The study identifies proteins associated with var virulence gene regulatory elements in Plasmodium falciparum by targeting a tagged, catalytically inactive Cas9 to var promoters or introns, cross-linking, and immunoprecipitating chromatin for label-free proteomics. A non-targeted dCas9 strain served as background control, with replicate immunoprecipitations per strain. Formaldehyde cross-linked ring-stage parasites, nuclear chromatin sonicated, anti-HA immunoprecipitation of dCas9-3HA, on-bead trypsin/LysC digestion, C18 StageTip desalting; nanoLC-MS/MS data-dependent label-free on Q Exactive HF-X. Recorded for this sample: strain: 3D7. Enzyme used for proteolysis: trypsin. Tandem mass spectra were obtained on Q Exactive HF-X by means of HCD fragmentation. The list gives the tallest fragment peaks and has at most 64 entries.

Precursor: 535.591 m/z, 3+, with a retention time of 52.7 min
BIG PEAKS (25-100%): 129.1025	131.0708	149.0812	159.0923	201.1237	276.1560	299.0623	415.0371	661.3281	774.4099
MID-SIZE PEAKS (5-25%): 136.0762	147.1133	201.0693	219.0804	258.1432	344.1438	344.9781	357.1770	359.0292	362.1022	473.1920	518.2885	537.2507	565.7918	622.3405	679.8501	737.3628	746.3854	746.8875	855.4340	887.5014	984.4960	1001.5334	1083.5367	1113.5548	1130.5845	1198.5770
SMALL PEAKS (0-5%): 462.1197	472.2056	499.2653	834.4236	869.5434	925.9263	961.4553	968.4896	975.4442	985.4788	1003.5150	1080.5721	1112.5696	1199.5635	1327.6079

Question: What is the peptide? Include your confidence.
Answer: MDDIENIINRDEK (near certain, 99%)

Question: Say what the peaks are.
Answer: y1-H2O 129.1025; y1 147.1133; a2 219.0804; y2-H2O 258.1432; y2 276.1560; internal DDI 344.1438; internal IEN 357.1770; b3 362.1022; internal DIEN 472.2056; internal DDIE 473.1920; internal INRD 499.2653; y9 2+ 565.7918; y10 2+ 622.3405; y5 661.3281; y11 2+ 679.8501; y12 2+ 737.3628; y6 774.4099; y7 887.5014; y8 1001.5334; y9-H2O 1112.5696; y9-NH3 1113.5548; y9 1130.5845

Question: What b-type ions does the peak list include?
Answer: b3.

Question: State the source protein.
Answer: Eukaryotic translation initiation factor 3 subunit B (PF3D7_0517700, Q8I3T1), residues 140 to 152.

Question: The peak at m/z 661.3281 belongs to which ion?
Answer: m/z: 661.3281 | Ion: y5 | Description: the last 5 residues (NRDEK), charge 1+

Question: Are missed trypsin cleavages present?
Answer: 1, after R10.